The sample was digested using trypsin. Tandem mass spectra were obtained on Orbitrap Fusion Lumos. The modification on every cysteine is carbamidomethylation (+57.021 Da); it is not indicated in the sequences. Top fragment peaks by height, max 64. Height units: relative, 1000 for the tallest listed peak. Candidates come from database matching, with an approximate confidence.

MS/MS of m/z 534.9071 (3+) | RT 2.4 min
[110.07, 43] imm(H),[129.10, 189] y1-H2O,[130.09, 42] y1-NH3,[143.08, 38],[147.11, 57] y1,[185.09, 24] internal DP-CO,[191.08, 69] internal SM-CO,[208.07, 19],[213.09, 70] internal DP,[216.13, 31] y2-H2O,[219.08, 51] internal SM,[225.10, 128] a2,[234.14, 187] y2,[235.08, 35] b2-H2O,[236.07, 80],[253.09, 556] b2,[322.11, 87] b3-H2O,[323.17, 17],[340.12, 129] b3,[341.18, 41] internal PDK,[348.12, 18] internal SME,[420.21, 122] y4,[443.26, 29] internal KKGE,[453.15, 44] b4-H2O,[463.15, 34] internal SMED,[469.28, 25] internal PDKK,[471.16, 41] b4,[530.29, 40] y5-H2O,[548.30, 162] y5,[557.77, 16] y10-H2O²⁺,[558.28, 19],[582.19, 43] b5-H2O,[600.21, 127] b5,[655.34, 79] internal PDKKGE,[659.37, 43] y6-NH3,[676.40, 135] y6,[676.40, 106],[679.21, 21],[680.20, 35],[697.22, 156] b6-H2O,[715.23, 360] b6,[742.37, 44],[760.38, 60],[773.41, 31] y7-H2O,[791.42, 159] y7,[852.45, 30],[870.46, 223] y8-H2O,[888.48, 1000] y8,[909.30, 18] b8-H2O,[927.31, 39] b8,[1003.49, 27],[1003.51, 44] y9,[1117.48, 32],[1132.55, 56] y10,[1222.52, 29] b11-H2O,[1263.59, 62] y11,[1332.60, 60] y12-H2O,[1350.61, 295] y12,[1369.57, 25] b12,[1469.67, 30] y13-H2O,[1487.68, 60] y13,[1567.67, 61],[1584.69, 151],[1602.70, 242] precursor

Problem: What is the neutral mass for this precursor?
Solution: Subtract 1.00728 from the m/z and multiply the result by 3: 1601.699 Da.

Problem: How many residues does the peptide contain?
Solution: 14 residues.

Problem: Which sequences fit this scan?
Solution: DHSMEDPDKKGESK (99%)

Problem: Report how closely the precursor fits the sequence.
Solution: Expected m/z 534.9070; deviation +0.2 ppm.